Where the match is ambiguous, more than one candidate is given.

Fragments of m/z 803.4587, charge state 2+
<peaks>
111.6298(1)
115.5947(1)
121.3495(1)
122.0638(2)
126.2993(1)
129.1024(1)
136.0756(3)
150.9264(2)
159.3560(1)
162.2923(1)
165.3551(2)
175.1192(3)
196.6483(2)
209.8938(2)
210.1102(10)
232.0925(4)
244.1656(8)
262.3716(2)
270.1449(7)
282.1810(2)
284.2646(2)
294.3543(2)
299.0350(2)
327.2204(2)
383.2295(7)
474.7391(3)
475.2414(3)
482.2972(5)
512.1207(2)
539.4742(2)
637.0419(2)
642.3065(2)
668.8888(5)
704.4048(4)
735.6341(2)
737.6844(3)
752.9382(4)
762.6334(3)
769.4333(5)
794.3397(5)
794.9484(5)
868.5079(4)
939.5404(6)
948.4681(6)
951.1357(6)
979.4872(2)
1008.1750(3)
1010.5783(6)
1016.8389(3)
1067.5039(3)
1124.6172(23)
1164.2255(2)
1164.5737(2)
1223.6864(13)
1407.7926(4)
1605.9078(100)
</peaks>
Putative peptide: TPALVNAAVTYSK[+8.0142]PR[+10.0083] (very high, 99%)
Mods: a heavy SILAC label on K13 and a heavy SILAC label on R15 | Molecular formula: C59[13C]12H118N14[15N]6O21 | Monoisotopic mass: 1604.9005 Da | Share of listed intensity explained: 65% | Backbone bonds with an ion: 10 of 14 | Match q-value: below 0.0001 | Taxon: Homo sapiens
Fragment matches: 1605.9078 = precursor; 1124.6172 = y10; 1223.6864 = y11; 270.1449 = b3; 383.2295 = b4; 1010.5783 = y9; 939.5404 = y8; 482.2972 = b5; 769.4333 = y6; 794.9484 = precursor-NH3++; 668.8888 = y12++; 868.5079 = y7; 704.4048 = y13++; 752.9382 = y14++; 136.0756 = immonium Y; 282.1810 = y2

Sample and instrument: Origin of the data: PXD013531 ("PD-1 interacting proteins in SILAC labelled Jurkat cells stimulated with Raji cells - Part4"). Sample: Homo sapiens. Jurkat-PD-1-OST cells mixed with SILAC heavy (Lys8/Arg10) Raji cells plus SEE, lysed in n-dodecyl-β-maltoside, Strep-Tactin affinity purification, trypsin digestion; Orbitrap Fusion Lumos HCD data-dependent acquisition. Sample conditions: strain: Jurkat T cells with heavy-labelled Raji B cells; material: PD-1-OST affinity-purified complexes from cell lysate; extract: Strep-Tactin affinity purification. Digestion of the proteins employed trypsin. The measurements were made on Orbitrap Fusion Lumos. Fragments with a clear isotope pattern were recalculated as singly charged ions.